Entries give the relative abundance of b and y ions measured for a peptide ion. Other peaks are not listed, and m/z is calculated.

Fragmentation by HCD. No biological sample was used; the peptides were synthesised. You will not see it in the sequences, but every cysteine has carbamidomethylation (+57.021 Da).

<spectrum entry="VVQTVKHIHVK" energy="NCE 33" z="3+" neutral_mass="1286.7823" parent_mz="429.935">
<MZ>147.1128 199.1441 246.1812 317.1952 327.2027 381.2427 383.2401 428.2504 430.7769 481.3007 496.3242 521.8115 527.3188 545.3300 571.3456 594.8642 633.3831 761.4781 860.5465 961.5942</MZ>
<I>0.77 0.45 0.81 0.12 0.05 0.24 1.00 0.05 0.13 0.44 0.51 0.11 0.26 0.45 0.02 0.57 0.91 0.58 0.29 0.36</I>
<label>"y1" "b2" "y2" "y5²⁺" "b3" "y6²⁺" "y3" "b4" "y7²⁺" "y8²⁺" "y4" "b9²⁺" "b5" "y9²⁺" "b10²⁺" "y10²⁺" "y5" "y6" "y7" "y8"</label>
</spectrum>

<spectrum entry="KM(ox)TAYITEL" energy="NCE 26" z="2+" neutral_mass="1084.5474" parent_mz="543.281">
<MZ>132.1019 261.1445 276.1376 306.1465 362.1922 362.6885 377.1853 413.2124 448.2224 475.2762 477.7337 611.2858 638.3396 724.3698 825.4175 954.4601</MZ>
<I>0.44 0.22 0.03 0.02 0.30 0.04 0.04 0.16 0.10 0.05 0.03 0.57 0.02 1.00 0.68 0.59</I>
<label>"y1" "y2" "b2" "b5²⁺" "y3" "b6²⁺" "b3" "b7²⁺" "b4" "y4" "b8²⁺" "b5" "y5" "b6" "b7" "b8"</label>
</spectrum>

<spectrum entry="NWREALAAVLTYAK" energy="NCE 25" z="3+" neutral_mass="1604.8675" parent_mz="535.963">
<MZ>147.1128 218.1499 229.1190 298.1761 301.1295 329.1588 347.7103 381.2133 383.2289 385.7008 418.7475 421.2194 456.7379 457.2306 482.2609 506.2722 562.8142 595.3450 653.3799 657.3104 694.4134 746.4196 765.4505 770.3944 836.4876 841.4315 912.4686 949.5717 1011.5370</MZ>
<I>0.05 0.05 0.02 0.08 0.02 0.11 0.15 0.13 0.07 0.14 0.05 0.24 0.38 0.20 0.52 0.16 0.03 1.00 0.12 0.27 0.55 0.05 0.51 0.35 0.36 0.31 0.41 0.02 0.11</I>
<label>"y1" "y2" "b3²⁺" "y5²⁺" "b2" "b5²⁺" "y6²⁺" "y3" "y7²⁺" "b6²⁺" "y8²⁺" "b7²⁺" "b8²⁺" "b3" "y4" "b9²⁺" "b10²⁺" "y5" "y12²⁺" "b5" "y6" "y13²⁺" "y7" "b6" "y8" "b7" "b8" "y9" "b9"</label>
</spectrum>

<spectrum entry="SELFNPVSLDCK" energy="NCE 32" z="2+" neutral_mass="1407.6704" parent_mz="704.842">
<MZ>147.1128 217.0819 307.1435 330.1660 409.7075 422.1704 466.7289 477.2344 535.2545 540.2631 591.2773 622.2865 688.3301 721.3549 818.4077 932.4506 1079.5190 1192.6030</MZ>
<I>0.04 0.94 0.34 0.52 0.07 0.20 0.02 0.05 0.13 0.01 0.02 0.43 0.01 0.08 1.00 0.35 0.20 0.06</I>
<label>"y1" "b2" "y2" "b3" "y7²⁺" "y3" "y8²⁺" "b4" "y4" "y9²⁺" "b5" "y5" "b6" "y6" "y7" "y8" "y9" "y10"</label>
</spectrum>

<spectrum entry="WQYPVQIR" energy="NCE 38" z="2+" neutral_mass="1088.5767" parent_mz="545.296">
<MZ>175.1190 288.2030 306.6950 315.1452 416.2616 478.2085 515.3300 612.3828 775.4461 903.5047</MZ>
<I>0.16 0.05 0.10 0.24 0.08 0.02 0.07 1.00 0.91 0.19</I>
<label>"y1" "y2" "y5²⁺" "b2" "y3" "b3" "y4" "y5" "y6" "y7"</label>
</spectrum>

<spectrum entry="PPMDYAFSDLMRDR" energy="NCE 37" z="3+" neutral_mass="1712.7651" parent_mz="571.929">
<MZ>175.1190 195.1128 223.6271 289.1474 290.1459 326.1533 345.6894 403.2029 441.1802 446.2470 446.7189 520.2531 555.7717 577.2875 604.2435 637.3033 675.2807 690.3716 694.8168 760.3370 805.3985 808.8634 822.3491 892.4305 909.3811 1039.4989 1110.5360 1273.5994</MZ>
<I>0.64 0.06 0.01 0.02 0.08 0.02 0.70 0.03 0.14 0.02 0.06 0.18 0.24 0.02 0.05 1.00 0.06 0.14 0.64 0.74 0.02 0.64 0.01 0.05 0.01 0.04 0.03 0.02</I>
<label>"y1" "b2" "y3²⁺" "y4²⁺" "y2" "b3" "y5²⁺" "y6²⁺" "b4" "y3" "y7²⁺" "y8²⁺" "y9²⁺" "y4" "b5" "y10²⁺" "b6" "y5" "y11²⁺" "y12²⁺" "y6" "y13²⁺" "b7" "y7" "b8" "y8" "y9" "y10"</label>
</spectrum>

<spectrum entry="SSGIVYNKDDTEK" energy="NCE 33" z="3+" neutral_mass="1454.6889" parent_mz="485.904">
<MZ>147.1128 175.0713 232.0928 276.1554 345.1768 368.1796 377.2031 425.2010 492.2300 506.7327 556.2669 607.2570 612.8090 641.3197 684.8357 735.3519 849.3948 1012.4582 1111.5266</MZ>
<I>0.30 0.45 0.08 0.06 0.07 0.04 0.18 0.13 0.11 0.54 0.89 0.24 0.12 1.00 0.34 0.24 0.36 0.47 0.15</I>
<label>"y1" "b2" "b3" "y2" "b4" "y6²⁺" "y3" "y7²⁺" "y4" "y8²⁺" "y9²⁺" "y5" "y10²⁺" "y11²⁺" "y12²⁺" "y6" "y7" "y8" "y9"</label>
</spectrum>

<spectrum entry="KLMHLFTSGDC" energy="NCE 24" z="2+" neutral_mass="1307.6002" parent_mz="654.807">
<MZ>179.0485 242.1863 294.0754 351.0969 373.2268 436.2466 438.1289 479.7626 508.2733 510.2857 539.1766 565.7868 623.3698 686.2450 770.4382 799.3291 871.4858 936.3880 958.5179 1015.5394 1067.4285 1130.5663 1180.5126</MZ>
<I>1.00 0.05 0.30 0.22 0.13 0.02 0.32 0.02 0.02 0.23 0.33 0.58 0.41 0.31 0.27 0.10 0.18 0.12 0.12 0.10 0.06 0.37 0.04</I>
<label>"y1" "b2" "y2" "y3" "b3" "b7²⁺" "y4" "b8²⁺" "b9²⁺" "b4" "y5" "b10²⁺" "b5" "y6" "b6" "y7" "b7" "y8" "b8" "b9" "y9" "b10" "y10"</label>
</spectrum>

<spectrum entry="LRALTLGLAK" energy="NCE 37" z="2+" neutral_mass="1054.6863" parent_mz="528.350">
<MZ>147.1128 218.1499 270.1924 278.1843 331.2340 334.7263 341.2296 363.2371 388.2554 419.7791 454.3136 471.8084 501.3395 555.3613 602.3872 668.4454 715.4713 725.4669 786.5084 838.5509 909.5880</MZ>
<I>0.44 0.46 0.04 0.01 0.04 0.01 0.02 0.02 0.07 0.01 0.03 0.01 0.03 0.11 0.03 0.06 0.02 1.00 0.05 0.46 0.22</I>
<label>"y1" "y2" "b2" "b5²⁺" "y3" "b6²⁺" "b3" "b7²⁺" "y4" "b8²⁺" "b4" "y9²⁺" "y5" "b5" "y6" "b6" "y7" "b7" "y8" "b8" "b9"</label>
</spectrum>

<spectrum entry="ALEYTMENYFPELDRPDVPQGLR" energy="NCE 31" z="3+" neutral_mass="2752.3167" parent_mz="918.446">
<MZ>175.1190 185.1284 288.2030 314.1711 345.2245 477.2344 519.2961 570.3358 578.2820 633.3517 669.4042 697.8730 746.3994 819.9335 881.4839 901.4652 958.4867 1023.0080 1037.5851 1088.5282 1139.0520 1220.5837 1285.1050</MZ>
<I>0.22 0.75 0.04 0.41 0.03 0.06 0.44 0.17 0.05 0.19 0.85 0.05 0.86 0.75 0.19 0.40 0.78 1.00 0.11 0.85 0.93 0.61 0.19</I>
<label>"y1" "b2" "y2" "b3" "y3" "b4" "y9²⁺" "y5" "b5" "y11²⁺" "y6" "y12²⁺" "y13²⁺" "y14²⁺" "y8" "y15²⁺" "y16²⁺" "y17²⁺" "y9" "y18²⁺" "y19²⁺" "y20²⁺" "y21²⁺"</label>
</spectrum>

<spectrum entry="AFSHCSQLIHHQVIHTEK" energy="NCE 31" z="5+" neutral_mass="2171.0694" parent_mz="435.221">
<MZ>147.1128 219.1128 257.6346 276.1554 314.1767 331.1822 376.8685 377.2031 496.2696 514.2620 564.7991 577.2983 621.3411 622.9846 627.3461 651.9952 677.8831 726.4145 785.4285 854.4730 865.4438 991.5320</MZ>
<I>0.73 0.23 0.23 0.16 0.05 0.08 0.27 0.77 0.93 0.89 1.00 0.26 0.43 0.22 0.40 0.07 0.43 0.22 0.08 0.20 0.07 0.27</I>
<label>"y1" "b2" "y4²⁺" "y2" "y5²⁺" "y8³⁺" "y9³⁺" "y3" "y8²⁺" "y4" "y9²⁺" "y14³⁺" "y10²⁺" "y15³⁺" "y5" "y16³⁺" "y11²⁺" "y6" "y13²⁺" "y7" "y14²⁺" "y8"</label>
</spectrum>

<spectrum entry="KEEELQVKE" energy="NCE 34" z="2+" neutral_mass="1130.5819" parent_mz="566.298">
<MZ>148.0604 258.1448 276.1554 492.7717 516.2300 616.3665 629.3141 745.4091 757.3727 856.4411 874.4517 1003.4942</MZ>
<I>1.00 0.17 0.01 0.16 0.03 0.03 0.02 0.03 0.02 0.07 0.77 0.62</I>
<label>"y1" "b2" "y2" "b8²⁺" "b4" "y5" "b5" "y6" "b6" "b7" "y7" "y8"</label>
</spectrum>

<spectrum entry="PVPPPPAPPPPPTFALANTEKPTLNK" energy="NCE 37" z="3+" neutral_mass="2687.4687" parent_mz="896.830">
<MZ>147.1128 197.1284 261.1557 294.1812 374.2398 391.2340 465.7664 475.2875 488.2867 522.7878 558.3064 572.3402 614.8484 650.3670 656.3766 700.4352 723.9012 753.4294 822.9514 829.4778 871.4778 920.0042 930.5255 947.5349 968.5306 1017.0569 1044.5684 1044.5876 1115.6055 1141.6405 1149.6283 1228.6896 1299.7267 1446.7952 1547.8428 1644.8955 1644.9148 1741.9484 1839.0011 1936.0538</MZ>
<I>0.10 0.23 0.26 0.14 0.12 0.05 0.02 0.05 0.02 0.04 0.13 1.00 0.04 0.02 0.13 0.26 0.01 0.04 0.02 0.12 0.10 0.16 0.13 0.01 0.11 0.09 0.23 0.23 0.28 0.03 0.05 0.11 0.07 0.03 0.01 0.05 0.05 0.04 0.03 0.02</I>
<label>"y1" "b2" "y2" "b3" "y3" "b4" "y8²⁺" "y4" "b5" "y9²⁺" "y10²⁺" "y5" "y11²⁺" "y12²⁺" "b7" "y6" "y13²⁺" "b8" "y15²⁺" "y7" "y16²⁺" "y17²⁺" "y8" "b10" "y18²⁺" "y19²⁺" "y9" "b11" "y10" "b12" "y22²⁺" "y11" "y12" "y13" "y14" "y15" "b17" "y16" "y17" "y18"</label>
</spectrum>

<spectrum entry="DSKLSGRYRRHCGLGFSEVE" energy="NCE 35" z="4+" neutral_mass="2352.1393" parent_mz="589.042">
<MZ>148.0604 203.0663 247.1288 444.2453 532.2858 562.9584 581.9655 610.3364 630.9883 659.9990 678.8658 703.0132 717.7007 736.0360 805.3806 872.4446 989.4949 1054.0161</MZ>
<I>0.75 0.02 0.13 0.01 0.03 0.01 0.05 0.02 0.08 0.14 0.01 1.00 0.01 0.07 0.02 0.01 0.01 0.05</I>
<label>"y1" "b2" "y2" "b4" "b9²⁺" "b14³⁺" "b15³⁺" "b10²⁺" "b16³⁺" "b17³⁺" "b11²⁺" "b18³⁺" "y18³⁺" "b19³⁺" "y13²⁺" "b15²⁺" "b17²⁺" "b18²⁺"</label>
</spectrum>